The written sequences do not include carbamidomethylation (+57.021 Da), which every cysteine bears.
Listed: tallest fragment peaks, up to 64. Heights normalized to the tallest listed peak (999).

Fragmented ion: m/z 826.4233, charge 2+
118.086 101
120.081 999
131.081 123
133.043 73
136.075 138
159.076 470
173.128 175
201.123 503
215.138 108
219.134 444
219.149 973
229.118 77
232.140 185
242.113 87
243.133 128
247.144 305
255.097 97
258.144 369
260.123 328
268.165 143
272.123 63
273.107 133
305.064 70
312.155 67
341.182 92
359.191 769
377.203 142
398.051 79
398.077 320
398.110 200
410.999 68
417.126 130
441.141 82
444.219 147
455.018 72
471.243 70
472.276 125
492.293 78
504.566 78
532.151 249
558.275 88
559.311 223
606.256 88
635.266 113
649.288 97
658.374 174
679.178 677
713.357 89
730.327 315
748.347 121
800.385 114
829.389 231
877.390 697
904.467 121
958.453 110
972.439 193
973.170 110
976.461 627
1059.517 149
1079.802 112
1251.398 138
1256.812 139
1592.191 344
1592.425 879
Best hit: FVGDSELEVVSITGTV
Estimated confidence: 0.99
Modified residues: none
Chemical formula: C73H118N16O27
Calculated mass: 1650.8352 Da
Precursor error: -1.9 ppm
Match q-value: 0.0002
Protein match: LLGL domain-containing protein (A0A5K4FD99)
Position in protein: 1416-1431
Taxon: Schistosoma mansoni
Order not shown by the fragments: F1-V2, G3-E6, V10-I12, T13-G14
Fragment ions:
118.086 101 y1
120.081 999 F immonium
131.081 123 internal TG-CO
133.043 73 unknown
136.075 138 unknown
159.076 470 internal TG
173.128 175 unknown
201.123 503 y2-H2O
215.138 108 internal IT
219.134 444 y2
219.149 973 a2
229.118 77 internal EV
232.140 185 unknown
242.113 87 internal TGT-H2O
243.133 128 internal EL
247.144 305 b2
255.097 97 unknown
258.144 369 y3-H2O
260.123 328 internal TGT
268.165 143 unknown
272.123 63 internal VGD
273.107 133 unknown
305.064 70 unknown
312.155 67 unknown
341.182 92 unknown
359.191 769 y4-H2O
377.203 142 y4
398.051 79 unknown
398.077 320 unknown
398.110 200 unknown
410.999 68 unknown
417.126 130 unknown
441.141 82 unknown
444.219 147 unknown
455.018 72 unknown
471.243 70 internal ELEV
472.276 125 y5-H2O
492.293 78 unknown
504.566 78 unknown
532.151 249 unknown
558.275 88 unknown
559.311 223 y6-H2O
606.256 88 unknown
635.266 113 b6
649.288 97 unknown
658.374 174 y7-H2O
679.178 677 unknown
713.357 89 unknown
730.327 315 unknown
748.347 121 b7
800.385 114 unknown
829.389 231 unknown
877.390 697 b8
904.467 121 unknown
958.453 110 b9-H2O
972.439 193 unknown
973.170 110 unknown
976.461 627 b9
1059.517 149 unknown
1079.802 112 unknown
1251.398 138 unknown
1256.812 139 unknown
1592.191 344 unknown
1592.425 879 unknown

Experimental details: Taxonomy: Schistosoma mansoni. Experimental condition: material: esophageal fragment of adult worm; time: adult, 45 days after mouse infection. Protease for the digest: trypsin. Spectrometer: Q Exactive HF.